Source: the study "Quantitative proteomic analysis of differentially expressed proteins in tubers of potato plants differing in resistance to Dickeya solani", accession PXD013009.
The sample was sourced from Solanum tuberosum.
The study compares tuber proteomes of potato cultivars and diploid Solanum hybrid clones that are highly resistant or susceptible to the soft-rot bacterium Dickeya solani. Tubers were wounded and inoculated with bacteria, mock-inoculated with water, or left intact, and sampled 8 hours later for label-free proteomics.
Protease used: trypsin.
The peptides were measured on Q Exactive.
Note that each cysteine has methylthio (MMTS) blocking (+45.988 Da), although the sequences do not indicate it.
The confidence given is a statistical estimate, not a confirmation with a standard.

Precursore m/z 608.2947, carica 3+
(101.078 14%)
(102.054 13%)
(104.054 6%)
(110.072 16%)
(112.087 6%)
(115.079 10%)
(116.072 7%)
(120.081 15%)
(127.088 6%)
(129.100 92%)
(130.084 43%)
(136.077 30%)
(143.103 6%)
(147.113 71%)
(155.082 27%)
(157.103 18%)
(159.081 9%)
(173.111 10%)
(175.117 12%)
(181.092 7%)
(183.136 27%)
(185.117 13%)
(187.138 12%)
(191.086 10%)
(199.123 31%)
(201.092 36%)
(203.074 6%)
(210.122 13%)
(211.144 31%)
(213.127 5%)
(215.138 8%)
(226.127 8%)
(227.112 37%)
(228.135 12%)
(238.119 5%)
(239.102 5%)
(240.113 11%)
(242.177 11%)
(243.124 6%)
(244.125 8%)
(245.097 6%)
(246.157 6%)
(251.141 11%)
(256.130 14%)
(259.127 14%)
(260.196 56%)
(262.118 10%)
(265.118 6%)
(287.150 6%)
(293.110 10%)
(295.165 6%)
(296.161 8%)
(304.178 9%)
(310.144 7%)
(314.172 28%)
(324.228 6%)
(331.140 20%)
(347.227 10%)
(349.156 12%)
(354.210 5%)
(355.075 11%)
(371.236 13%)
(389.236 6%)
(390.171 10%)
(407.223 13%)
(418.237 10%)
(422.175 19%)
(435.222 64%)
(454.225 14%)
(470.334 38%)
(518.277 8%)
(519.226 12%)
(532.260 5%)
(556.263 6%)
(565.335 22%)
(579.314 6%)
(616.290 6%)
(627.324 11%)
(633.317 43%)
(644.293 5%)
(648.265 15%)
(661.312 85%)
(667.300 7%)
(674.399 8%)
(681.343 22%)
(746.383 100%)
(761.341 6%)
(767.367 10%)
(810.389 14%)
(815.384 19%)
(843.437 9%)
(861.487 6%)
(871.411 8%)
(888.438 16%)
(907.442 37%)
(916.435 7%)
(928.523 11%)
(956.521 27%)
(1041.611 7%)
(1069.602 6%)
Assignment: RFMPEPGTPEYEELK (0.99)
Modified residues: none
Elemental formula: C82H123N19O26S
Monoisotopic mass: 1821.8607 Da
Error: +0.8 ppm
Explained intensity: 38%
Bonds covered: 13 of 14
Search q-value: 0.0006
Observed mass: 1821.862 Da
Residues the ladder does not order: P6-G7
Assignments: imm(E) at 102.054; imm(M) at 104.054; imm(R-NH3) at 112.087; imm(F) at 120.081; y1-NH3 at 130.084; imm(Y) at 136.077; y1 at 147.113; internal-PGT-H2O at 238.119; internal-PGT at 256.130; y2 at 260.196; b2-NH3 at 287.150; b2 at 304.178; y3-H2O at 371.236; y3 at 389.236; a3 at 407.223; b3 at 435.222; y7^2 at 454.225; y4 at 518.277; b4 at 532.260; y14^3 at 556.263; a5 at 633.317; b5-NH3 at 644.293; b5 at 661.312; y5 at 681.343; y6 at 810.389; b7 at 815.384; a8 at 888.438; y7 at 907.442; b8 at 916.435